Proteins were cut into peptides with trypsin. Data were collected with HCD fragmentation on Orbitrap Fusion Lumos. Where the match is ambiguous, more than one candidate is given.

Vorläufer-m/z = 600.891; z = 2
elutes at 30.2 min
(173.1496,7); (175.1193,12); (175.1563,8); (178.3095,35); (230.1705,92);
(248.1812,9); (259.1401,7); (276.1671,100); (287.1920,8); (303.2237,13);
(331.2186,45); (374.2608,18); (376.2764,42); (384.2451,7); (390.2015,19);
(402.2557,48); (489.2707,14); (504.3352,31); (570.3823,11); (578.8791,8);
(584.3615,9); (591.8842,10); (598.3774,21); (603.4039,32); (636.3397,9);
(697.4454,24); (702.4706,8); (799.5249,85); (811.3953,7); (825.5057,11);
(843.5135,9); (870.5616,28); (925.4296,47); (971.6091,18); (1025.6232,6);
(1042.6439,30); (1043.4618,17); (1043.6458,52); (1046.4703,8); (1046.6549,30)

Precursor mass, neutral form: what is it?
1199.767 Da = 2 × (m/z − 1.00728).

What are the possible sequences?
[TMT6plex]-TAPVVQK[TMT6plex]
Probability correct: 0.99

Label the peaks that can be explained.
376.2764 y1
504.3352 y2
603.4039 y3
702.4706 y4
799.5249 y5
870.5616 y6
331.2186 b1
402.2557 b2
598.3774 b4
697.4454 b5
825.5057 b6
384.2451 b2-H2O
303.2237 a1
374.2608 a2
570.3823 a4
591.8842 precursor-H2O^2
230.1705 cleaved tag